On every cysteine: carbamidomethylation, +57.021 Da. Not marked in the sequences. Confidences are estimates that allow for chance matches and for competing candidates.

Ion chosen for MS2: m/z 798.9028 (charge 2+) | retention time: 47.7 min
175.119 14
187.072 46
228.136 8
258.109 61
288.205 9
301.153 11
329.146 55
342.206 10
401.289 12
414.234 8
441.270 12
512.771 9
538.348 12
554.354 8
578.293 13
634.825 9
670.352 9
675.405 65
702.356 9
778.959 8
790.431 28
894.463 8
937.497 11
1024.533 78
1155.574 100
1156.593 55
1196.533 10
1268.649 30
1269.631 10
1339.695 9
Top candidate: GEAAIMSFDHHLIR
Match confidence: 99%
Alternatives: none
Modifications: none | Formula: C70H109N21O20S | Calculated monoisotopic mass: 1595.7878 Da | Precursor mass error: +2.0 ppm | Backbone bonds with an ion: 12 of 13 | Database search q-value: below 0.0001 | Source protein: Glycerophosphoryl diester phosphodiesterase family protein (BruAb1_1172, Q57CX3)
Assignments:
175.12 → y1
187.07 → b2
258.11 → b3
288.21 → y2
301.15 → a4
329.15 → b4
401.29 → y3
512.77 → y8(2+)
538.35 → y4
578.29 → y9(2+)
634.83 → y10(2+)
670.35 → y11(2+)
675.41 → y5
790.43 → y6
937.50 → y7
1024.53 → y8
1155.57 → y9
1268.65 → y10
1339.70 → y11

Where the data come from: The biological material was derived from Brucella abortus. Sample conditions: strain: 104-M; material: cells. The digestion used trypsin. MS used: Q Exactive.